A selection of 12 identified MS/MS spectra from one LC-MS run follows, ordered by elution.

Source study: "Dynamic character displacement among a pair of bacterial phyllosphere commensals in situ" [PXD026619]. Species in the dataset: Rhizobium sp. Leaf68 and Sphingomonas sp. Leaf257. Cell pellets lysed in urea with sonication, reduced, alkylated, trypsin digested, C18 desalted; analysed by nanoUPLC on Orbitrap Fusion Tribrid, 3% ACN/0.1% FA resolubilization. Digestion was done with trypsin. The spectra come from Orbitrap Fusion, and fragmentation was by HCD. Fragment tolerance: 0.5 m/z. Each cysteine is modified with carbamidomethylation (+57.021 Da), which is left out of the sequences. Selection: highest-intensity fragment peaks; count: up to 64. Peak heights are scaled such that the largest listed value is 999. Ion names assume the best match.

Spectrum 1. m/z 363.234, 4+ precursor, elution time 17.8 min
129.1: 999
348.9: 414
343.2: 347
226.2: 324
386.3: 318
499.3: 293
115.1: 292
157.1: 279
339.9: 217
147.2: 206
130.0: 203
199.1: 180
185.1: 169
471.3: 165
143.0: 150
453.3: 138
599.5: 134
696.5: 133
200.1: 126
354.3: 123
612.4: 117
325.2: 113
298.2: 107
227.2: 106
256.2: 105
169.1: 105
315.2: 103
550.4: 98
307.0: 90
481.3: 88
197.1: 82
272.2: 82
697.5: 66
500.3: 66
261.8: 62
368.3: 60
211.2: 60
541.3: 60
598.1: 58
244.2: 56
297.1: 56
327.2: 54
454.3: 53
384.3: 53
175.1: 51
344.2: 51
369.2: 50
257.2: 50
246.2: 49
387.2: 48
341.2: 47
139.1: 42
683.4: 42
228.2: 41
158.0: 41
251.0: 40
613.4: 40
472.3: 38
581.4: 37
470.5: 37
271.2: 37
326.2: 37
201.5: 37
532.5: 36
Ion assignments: 115.1 a(2), 129.1 y(1)-H2O or b(3)(2+), 143.0 b(2), 147.2 y(1), 246.2 y(2), 256.2 b(3), 325.2 y(3)-H2O, 343.2 y(3), 348.9 y(6)(2+), 453.3 y(4)-H2O, 470.5 y(8)(2+), 471.3 y(4), 472.3 y(4) 13C, 481.3 b(10)-H2O(2+), 541.3 y(10)(2+), 581.4 y(5)-H2O, 598.1 y(11)(2+), 599.5 y(5), 696.5 y(6), 697.5 y(6) 13C
Candidates:
1. AAILAAKDPKKPVK (prob. 99%)
Modifications: none | Share of listed intensity explained: 46% | Protein: Peptidase M61 (N4G62_17410, A0ABU5LV56) | Precursor neutral mass: 1448.907 Da | Stretches of unproven order: K7-D8

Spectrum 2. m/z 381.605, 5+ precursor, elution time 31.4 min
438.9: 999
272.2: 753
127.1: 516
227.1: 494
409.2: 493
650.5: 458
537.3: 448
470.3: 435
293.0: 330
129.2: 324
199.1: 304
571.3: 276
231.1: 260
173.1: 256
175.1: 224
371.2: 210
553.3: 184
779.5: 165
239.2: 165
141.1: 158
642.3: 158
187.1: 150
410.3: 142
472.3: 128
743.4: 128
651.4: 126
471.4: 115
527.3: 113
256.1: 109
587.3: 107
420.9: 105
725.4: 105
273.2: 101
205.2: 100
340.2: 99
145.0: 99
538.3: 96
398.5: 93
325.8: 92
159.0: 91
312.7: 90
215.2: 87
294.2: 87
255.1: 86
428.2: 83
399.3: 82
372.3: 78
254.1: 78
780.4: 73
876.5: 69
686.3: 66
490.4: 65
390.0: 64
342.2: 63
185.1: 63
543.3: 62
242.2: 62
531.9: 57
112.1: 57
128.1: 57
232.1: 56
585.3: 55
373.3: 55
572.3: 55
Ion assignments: 145.0 a(2), 173.1 b(2), 175.1 y(1), 205.2 y(3)(2+), 272.2 y(2) or b(3), 409.2 y(3), 410.3 y(3) 13C, 428.2 b(4), 438.9 y(7)(2+), 527.3 b(5), 531.9 y(9)(2+), 537.3 y(4), 538.3 y(4) 13C, 642.3 b(6), 650.5 y(5), 651.4 y(5) 13C, 725.4 b(7)-H2O, 743.4 b(7), 779.5 y(6), 780.4 y(6) 13C, 876.5 y(7)
Candidates:
1. GDVRVDTVADPEIKHPR (prob. 99%)
Modifications: none | Share of listed intensity explained: 45% | Protein: Glutathione-dependent formaldehyde dehydrogenase (HKX05_19815, A0A7Y7QYK4) | Precursor neutral mass: 1902.989 Da | Stretches of unproven order: G1-D2, V3-R4, A9-D10, H15-P16

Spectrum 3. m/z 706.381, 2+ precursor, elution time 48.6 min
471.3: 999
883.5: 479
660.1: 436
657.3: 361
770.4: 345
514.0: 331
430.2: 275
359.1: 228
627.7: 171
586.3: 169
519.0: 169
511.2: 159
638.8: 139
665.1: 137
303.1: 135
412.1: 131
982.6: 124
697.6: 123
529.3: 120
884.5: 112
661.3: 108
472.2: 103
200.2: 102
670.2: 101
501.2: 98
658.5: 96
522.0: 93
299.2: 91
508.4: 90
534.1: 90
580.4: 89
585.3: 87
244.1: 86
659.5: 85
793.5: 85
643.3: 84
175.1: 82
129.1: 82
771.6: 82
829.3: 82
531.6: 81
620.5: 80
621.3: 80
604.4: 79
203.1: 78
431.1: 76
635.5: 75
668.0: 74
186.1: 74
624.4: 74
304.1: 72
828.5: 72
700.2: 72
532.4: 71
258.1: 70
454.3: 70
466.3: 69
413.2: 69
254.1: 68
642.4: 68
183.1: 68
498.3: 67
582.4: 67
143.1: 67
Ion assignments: 175.1 y(1), 203.1 a(2), 303.1 y(2), 359.1 b(3), 412.1 b(4)-H2O, 430.2 b(4), 431.1 b(4) 13C, 454.3 y(4)-NH3, 471.3 y(4), 472.2 y(4) 13C, 501.2 a(5), 511.2 b(5)-H2O, 529.3 b(5), 582.4 y(11)-H2O(2+), 586.3 y(5), 624.4 b(6)-H2O, 642.4 b(6), 657.3 y(6), 658.5 y(6) 13C, 697.6 prec-H2O(2+), 770.4 y(7), 771.6 y(7) 13C, 883.5 y(8), 884.5 y(8) 13C, 982.6 y(9)
Candidates:
1. TEQAVLIADPAQR (prob. 99%)
Modifications: none | Share of listed intensity explained: 53% | Precursor neutral mass: 1410.747 Da | Stretches of unproven order: T1-Q3, P10-A11

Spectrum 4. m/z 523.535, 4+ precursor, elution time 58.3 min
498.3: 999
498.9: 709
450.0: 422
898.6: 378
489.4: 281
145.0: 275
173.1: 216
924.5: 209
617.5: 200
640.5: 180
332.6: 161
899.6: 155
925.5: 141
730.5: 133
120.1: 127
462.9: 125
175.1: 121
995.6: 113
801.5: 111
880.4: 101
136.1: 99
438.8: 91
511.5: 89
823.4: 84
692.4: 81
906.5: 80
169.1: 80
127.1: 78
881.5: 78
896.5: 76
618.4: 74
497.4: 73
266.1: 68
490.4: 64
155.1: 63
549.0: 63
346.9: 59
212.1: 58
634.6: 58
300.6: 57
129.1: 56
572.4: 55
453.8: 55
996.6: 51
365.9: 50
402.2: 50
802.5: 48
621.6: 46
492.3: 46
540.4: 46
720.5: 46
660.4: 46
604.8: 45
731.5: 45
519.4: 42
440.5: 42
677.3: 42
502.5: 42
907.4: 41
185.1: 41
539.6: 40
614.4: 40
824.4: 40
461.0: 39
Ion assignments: 120.1 imm F, 136.1 imm Y, 155.1 b(2)-H2O, 173.1 b(2), 175.1 y(1), 212.1 b(3)-H2O, 332.6 y(9)(3+) or b(6)(2+), 402.2 y(3), 450.0 y(8)(2+), 489.4 y(4) or b(9)-H2O(2+), 498.3 y(9)(2+) or b(9)(2+), 617.5 y(5), 618.4 y(5) 13C, 640.5 y(17)(3+), 730.5 y(6), 731.5 y(6) 13C, 801.5 y(7), 802.5 y(7) 13C, 898.6 y(8), 899.6 y(8) 13C, 995.6 y(9), 996.6 y(9) 13C
Candidates:
1. ATGFMRPAYTPPALQSVKR (prob. 98%)
Modifications: none | Share of listed intensity explained: 53% | Protein: Phenylalanine--tRNA ligase beta subunit (pheT, A0ABU5LQX9) | Precursor neutral mass: 2090.111 Da | Stretches of unproven order: A1-T2, G3-T10, Q15-S16, V17-K18

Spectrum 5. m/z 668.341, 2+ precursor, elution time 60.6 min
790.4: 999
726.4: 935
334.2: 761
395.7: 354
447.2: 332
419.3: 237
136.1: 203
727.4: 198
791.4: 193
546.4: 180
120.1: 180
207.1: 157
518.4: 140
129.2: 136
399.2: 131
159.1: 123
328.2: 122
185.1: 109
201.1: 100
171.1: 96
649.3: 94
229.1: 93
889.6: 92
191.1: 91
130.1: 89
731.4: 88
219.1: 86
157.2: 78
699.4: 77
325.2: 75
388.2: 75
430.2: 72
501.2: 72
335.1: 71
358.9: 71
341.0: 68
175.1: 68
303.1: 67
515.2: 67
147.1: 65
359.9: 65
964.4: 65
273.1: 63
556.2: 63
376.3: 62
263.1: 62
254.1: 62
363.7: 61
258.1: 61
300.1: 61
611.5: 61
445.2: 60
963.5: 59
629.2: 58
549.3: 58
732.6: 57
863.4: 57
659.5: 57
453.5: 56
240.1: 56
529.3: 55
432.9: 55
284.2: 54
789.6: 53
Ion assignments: 120.1 imm F, 157.2 y(1)-H2O, 175.1 y(1), 191.1 a(2), 201.1 b(2)-H2O, 219.1 b(2), 229.1 y(2)-NH3, 300.1 y(3)-NH3, 334.2 b(3), 388.2 y(4), 395.7 y(8)(2+), 419.3 a(4), 445.2 y(5), 447.2 b(4), 518.4 a(5), 546.4 b(5) or y(6), 659.5 prec-H2O(2+), 790.4 y(8), 791.4 y(8) 13C, 863.4 a(8), 889.6 y(9)
Candidates:
1. AFDLVPM[Oxidation]TGAAAR (prob. 99%)
Modifications: oxidation on M7 | Share of listed intensity explained: 50% | Protein: Glycoside hydrolase family 130 protein (N4G62_08645, A0ABU5LQ97) | Precursor neutral mass: 1334.667 Da | Stretches of unproven order: A1-F2, P6-T8

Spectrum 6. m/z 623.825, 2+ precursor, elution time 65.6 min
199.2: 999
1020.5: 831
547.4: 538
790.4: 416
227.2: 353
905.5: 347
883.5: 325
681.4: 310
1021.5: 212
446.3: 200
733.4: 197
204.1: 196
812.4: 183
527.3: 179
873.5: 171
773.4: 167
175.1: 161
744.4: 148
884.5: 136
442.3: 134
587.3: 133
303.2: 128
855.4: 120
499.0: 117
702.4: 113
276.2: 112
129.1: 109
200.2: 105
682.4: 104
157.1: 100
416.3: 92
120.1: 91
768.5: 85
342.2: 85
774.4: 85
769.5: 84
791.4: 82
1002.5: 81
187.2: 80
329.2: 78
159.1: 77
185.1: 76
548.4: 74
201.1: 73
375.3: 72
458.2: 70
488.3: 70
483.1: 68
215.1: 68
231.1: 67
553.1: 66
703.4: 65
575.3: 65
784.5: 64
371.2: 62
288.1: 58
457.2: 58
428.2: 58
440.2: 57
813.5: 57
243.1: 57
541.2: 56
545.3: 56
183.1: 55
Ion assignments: 157.1 y(1)-H2O, 159.1 imm W, 175.1 y(1), 199.2 a(2), 227.2 b(2), 276.2 y(2), 342.2 b(3), 375.3 y(3), 428.2 y(4)-H2O, 440.2 b(4)-NH3, 446.3 y(4), 457.2 b(4), 547.4 y(5), 548.4 y(5) 13C, 733.4 y(6), 773.4 y(7)-NH3 or a(7), 790.4 y(7), 791.4 y(7) 13C, 905.5 y(8), 1002.5 y(9)-H2O, 1020.5 y(9), 1021.5 y(9) 13C
Candidates:
1. LLDDGWTAVTR (prob. 99%)
Modifications: none | Share of listed intensity explained: 54% | Precursor neutral mass: 1245.635 Da | Stretches of unproven order: none

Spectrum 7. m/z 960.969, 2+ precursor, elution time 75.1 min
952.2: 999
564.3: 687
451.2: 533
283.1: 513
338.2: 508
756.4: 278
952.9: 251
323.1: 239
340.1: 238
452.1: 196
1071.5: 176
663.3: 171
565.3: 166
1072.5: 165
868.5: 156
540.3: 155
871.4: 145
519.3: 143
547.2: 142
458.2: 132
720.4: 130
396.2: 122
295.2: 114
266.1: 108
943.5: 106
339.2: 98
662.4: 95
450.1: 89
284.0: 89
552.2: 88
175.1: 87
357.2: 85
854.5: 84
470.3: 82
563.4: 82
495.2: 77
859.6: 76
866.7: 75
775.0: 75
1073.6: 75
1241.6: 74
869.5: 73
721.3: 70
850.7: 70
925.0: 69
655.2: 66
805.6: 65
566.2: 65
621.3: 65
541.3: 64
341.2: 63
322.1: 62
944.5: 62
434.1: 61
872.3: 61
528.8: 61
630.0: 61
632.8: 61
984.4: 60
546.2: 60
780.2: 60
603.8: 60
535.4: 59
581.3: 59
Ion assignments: 175.1 y(1), 266.1 b(3)-NH3, 283.1 b(3), 322.1 b(4)-H2O, 323.1 b(4)-NH3, 338.2 y(2), 340.1 b(4), 450.1 b(5)-H2O, 451.2 b(5)-NH3, 452.1 b(5)-NH3 13C, 540.3 y(4), 541.3 y(4) 13C, 563.4 b(6)-H2O, 564.3 b(6)-NH3, 565.3 b(6)-NH3 13C, 581.3 b(6), 621.3 y(11)(2+), 655.2 y(5), 662.4 b(7)-H2O, 663.3 b(7)-NH3, 720.4 b(8)-NH3, 721.3 b(8)-NH3 13C, 756.4 y(6), 850.7 b(9), 854.5 y(7)-NH3, 868.5 y(16)(2+), 871.4 y(7), 872.3 y(7) 13C, 952.2 prec-H2O(2+), 984.4 y(8), 1071.5 y(9), 1241.6 y(11)
Candidates:
1. QGPGQLVGLSLDTDSDYR (prob. 99%)
Modifications: none | Share of listed intensity explained: 69% | Precursor neutral mass: 1919.923 Da | Stretches of unproven order: Q1-G2, Q5-L6, G8-L9, S15-D16

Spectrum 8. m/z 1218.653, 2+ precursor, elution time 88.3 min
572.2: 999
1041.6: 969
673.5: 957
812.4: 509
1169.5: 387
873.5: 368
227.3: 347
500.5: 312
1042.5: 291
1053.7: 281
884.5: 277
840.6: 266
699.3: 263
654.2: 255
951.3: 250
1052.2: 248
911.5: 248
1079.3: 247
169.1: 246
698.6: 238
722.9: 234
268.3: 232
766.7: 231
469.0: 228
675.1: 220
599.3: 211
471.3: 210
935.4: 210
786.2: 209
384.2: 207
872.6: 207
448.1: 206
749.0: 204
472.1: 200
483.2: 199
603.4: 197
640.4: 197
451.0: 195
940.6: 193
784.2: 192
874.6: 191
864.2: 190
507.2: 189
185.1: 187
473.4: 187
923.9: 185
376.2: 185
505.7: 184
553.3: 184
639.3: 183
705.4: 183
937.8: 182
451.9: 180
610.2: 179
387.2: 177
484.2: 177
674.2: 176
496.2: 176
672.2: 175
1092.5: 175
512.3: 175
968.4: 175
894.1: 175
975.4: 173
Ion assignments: 376.2 y(4), 384.2 b(4), 496.2 b(5)-NH3, 572.2 y(6), 673.5 y(7), 699.3 b(7), 812.4 b(8), 873.5 y(9), 874.6 y(9) 13C, 911.5 b(9), 968.4 b(10), 1041.6 y(11), 1042.5 y(11) 13C, 1169.5 y(13)
Candidates:
1. AQLAEADLVGLSVGAPATVTPVGGDK (prob. 90%)
Modifications: none | Share of listed intensity explained: 36% | Protein: Efflux RND transporter periplasmic adaptor subunit (N4G62_02705, A0ABU5LLX5) | Precursor neutral mass: 2435.291 Da | Stretches of unproven order: A1-A4, E5-D7, L11-V13, G14-A15, P16-A17, T18-V19, P21-V22, G23-K26

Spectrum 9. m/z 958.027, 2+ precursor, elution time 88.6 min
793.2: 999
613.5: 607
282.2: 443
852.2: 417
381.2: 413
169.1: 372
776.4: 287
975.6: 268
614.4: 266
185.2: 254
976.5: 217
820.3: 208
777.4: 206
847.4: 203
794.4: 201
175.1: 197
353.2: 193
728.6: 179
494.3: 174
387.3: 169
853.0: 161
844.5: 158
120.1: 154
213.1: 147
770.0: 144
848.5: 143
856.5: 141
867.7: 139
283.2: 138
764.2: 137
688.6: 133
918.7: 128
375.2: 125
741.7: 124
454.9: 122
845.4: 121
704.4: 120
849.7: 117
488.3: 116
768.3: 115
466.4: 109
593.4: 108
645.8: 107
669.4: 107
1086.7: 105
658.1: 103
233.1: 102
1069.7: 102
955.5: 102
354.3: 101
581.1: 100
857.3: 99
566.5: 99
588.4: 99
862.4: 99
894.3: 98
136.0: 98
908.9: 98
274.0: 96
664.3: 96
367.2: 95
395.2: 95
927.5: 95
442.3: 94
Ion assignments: 136.0 imm Y, 175.1 y(1), 185.2 a(2), 213.1 b(2), 274.0 y(2), 282.2 a(3), 353.2 a(4), 381.2 b(4), 387.3 y(3), 466.4 a(5), 488.3 y(9)(2+), 494.3 b(5), 593.4 b(6), 613.5 y(5), 614.4 y(5) 13C, 664.3 b(7), 776.4 y(6), 793.2 b(8), 794.4 b(8) 13C, 847.4 y(7), 848.5 y(7) 13C, 852.2 y(16)(2+), 918.7 y(8), 975.6 y(9)
Candidates:
1. LVPALVAEM[Oxidation]GAAYPELVR (prob. 90%)
Modifications: oxidation on M9 | Share of listed intensity explained: 54% | Precursor neutral mass: 1914.039 Da | Stretches of unproven order: L1-V2, P3-A4, P14-E15

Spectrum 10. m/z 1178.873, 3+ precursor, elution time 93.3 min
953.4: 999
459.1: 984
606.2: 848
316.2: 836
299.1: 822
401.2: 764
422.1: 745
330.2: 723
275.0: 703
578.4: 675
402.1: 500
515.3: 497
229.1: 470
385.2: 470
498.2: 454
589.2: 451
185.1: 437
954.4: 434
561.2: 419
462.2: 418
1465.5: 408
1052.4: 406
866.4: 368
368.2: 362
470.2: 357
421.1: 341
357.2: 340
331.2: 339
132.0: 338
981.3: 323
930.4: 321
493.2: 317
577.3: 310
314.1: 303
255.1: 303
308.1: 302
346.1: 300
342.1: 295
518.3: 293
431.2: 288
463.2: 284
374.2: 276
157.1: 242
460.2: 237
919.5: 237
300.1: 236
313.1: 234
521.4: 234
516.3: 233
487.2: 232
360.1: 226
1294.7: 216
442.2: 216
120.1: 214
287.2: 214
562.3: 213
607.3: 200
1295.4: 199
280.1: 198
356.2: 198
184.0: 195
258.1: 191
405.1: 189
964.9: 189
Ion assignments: 120.1 imm F, 157.1 a(2), 185.1 b(2), 299.1 b(3), 405.1 y(7)(2+), 431.2 a(4), 442.2 b(4)-NH3, 459.1 b(4), 460.2 b(4) 13C, 462.2 y(4), 577.3 y(5), 589.2 b(5)-NH3, 606.2 b(5), 607.3 b(5) 13C, 866.4 y(8), 919.5 a(8), 930.4 b(8)-NH3, 953.4 y(9), 954.4 y(9) 13C, 964.9 b(18)(2+), 1052.4 y(10), 1294.7 y(25)(2+), 1295.4 y(12), 1465.5 y(28)(2+)
Candidates:
1. LANCFPMIPSGAAHTDMILQANEVSGTMDDEAK (prob. 90%)
Modifications: only the fixed ones | Share of listed intensity explained: 39% | Precursor neutral mass: 3533.597 Da | Stretches of unproven order: L1-A2, P6-I8, P9-I18, L19-A21, N22-E23, T27-M28, D30-K33

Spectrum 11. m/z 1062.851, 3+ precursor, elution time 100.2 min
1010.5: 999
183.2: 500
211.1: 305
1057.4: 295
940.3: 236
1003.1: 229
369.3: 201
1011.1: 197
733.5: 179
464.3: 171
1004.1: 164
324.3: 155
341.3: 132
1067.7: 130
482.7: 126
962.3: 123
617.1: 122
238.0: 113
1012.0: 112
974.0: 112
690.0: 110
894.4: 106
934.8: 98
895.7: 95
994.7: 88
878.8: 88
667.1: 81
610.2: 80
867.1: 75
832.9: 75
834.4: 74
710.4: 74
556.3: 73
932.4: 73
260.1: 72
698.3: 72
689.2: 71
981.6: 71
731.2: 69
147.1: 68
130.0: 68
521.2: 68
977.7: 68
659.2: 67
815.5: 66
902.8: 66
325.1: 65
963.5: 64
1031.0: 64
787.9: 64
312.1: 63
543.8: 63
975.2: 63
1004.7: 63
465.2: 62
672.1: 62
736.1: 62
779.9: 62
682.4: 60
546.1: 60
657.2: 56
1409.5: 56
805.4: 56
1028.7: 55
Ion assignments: 147.1 y(1), 238.0 b(3)-H2O, 260.1 y(2), 341.3 a(4), 369.3 b(4), 464.3 b(5)-H2O, 465.2 b(5)-H2O 13C, 733.5 y(6), 736.1 y(12)(2+), 934.8 y(15)(2+), 940.3 y(23)(3+), 962.3 y(8), 1003.1 y(16)(2+), 1010.5 y(25)(3+), 1067.7 y(17)(2+)
Candidates:
1. GTPILGNDVWEHAYYLTYMNDRPGYLK (prob. 90%)
Modifications: none | Share of listed intensity explained: 37% | Precursor neutral mass: 3185.531 Da | Stretches of unproven order: G1-T2, P3-I4, L5-W10, A13-Y15, L16-M19, N20-D21, R22-Y25

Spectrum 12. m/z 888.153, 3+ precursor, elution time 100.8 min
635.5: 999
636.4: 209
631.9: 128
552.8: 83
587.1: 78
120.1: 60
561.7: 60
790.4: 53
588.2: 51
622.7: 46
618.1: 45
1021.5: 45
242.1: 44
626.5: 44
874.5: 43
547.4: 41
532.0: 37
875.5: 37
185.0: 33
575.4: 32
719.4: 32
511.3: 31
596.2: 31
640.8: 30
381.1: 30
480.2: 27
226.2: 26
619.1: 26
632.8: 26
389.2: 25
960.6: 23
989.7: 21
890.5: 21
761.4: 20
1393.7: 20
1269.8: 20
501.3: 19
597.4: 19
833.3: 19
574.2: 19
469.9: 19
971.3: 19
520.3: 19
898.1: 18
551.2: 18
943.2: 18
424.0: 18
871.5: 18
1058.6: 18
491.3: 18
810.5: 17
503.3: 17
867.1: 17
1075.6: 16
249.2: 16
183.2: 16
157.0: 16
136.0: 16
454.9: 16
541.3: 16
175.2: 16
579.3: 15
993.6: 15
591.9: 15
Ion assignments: 120.1 imm F, 185.0 b(2), 381.1 b(6)(2+), 511.3 b(8)(2+), 547.4 y(5), 552.8 b(9)-H2O(2+), 561.7 b(9)(2+), 587.1 y(12)(2+), 626.5 y(13)-H2O(2+), 631.9 b(11)-H2O(2+), 635.5 y(13)(2+), 640.8 b(11)(2+), 719.4 y(7), 790.4 y(8), 874.5 b(7), 1021.5 b(8), 1393.7 b(12)
Candidates:
1. LACRPYIFTASLPPSVVATAATSIR (prob. 99%)
Modifications: only the fixed ones | Share of listed intensity explained: 59% | Precursor neutral mass: 2661.437 Da | Stretches of unproven order: L1-A2, C3-Y6, A10-S11, P14-V17, T19-A20, A21-R25